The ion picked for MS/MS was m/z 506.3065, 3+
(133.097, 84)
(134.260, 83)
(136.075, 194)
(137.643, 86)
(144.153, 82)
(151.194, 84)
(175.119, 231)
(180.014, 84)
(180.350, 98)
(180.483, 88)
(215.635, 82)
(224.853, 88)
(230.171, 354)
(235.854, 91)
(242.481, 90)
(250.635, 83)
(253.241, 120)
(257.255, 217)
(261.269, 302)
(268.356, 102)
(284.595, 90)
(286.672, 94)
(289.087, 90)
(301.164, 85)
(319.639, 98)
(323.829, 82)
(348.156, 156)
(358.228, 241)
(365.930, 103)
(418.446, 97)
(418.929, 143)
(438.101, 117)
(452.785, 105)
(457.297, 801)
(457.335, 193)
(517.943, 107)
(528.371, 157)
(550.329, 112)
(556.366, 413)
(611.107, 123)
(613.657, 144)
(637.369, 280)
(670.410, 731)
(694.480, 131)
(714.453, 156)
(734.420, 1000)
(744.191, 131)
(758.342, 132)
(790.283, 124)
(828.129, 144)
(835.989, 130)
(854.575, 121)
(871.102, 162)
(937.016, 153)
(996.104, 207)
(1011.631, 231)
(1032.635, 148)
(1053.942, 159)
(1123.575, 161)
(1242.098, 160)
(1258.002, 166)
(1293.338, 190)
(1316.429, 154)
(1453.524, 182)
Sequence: (tmt)-QVVNIPSYIVR
Est. probability: 99%
Elemental formula: C67[13C]4H118N17[15N]O18
Theoretical neutral mass: 1515.8976 Da
Precursor error: +0.0 ppm
Share of listed intensity explained: 41%
Backbone bonds with an ion: 8 of 10
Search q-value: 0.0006
From protein: Small ribosomal subunit protein uS4 (MGAL_10B044863, A0A8B6H5I1)
Residues: 139-149
Fragment assignments: Imm-Y (136.075) | y1 (175.119) | cleaved tag (230.171) | internal-PSY (348.156) | b1 (358.228) | b2 (457.297) | a3 (528.371) | y4 (550.329) | b3 (556.366) | y5 (637.369) | b4 (670.410) | y6 (734.420)

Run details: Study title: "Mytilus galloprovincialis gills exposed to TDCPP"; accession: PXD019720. The sample under study is from Mytilus galloprovincialis. Conditions of this sample: run type: fraction series; material: gills; mixed conditions: control, solvent control (acetone) and TDCPP 10 µg/L at 7 and 28 days; extract: high pH reversed-phase peptide fraction; fraction: fraction 7. Peptides were produced with trypsin as the protease. The mass spectrometer was LTQ Orbitrap Elite.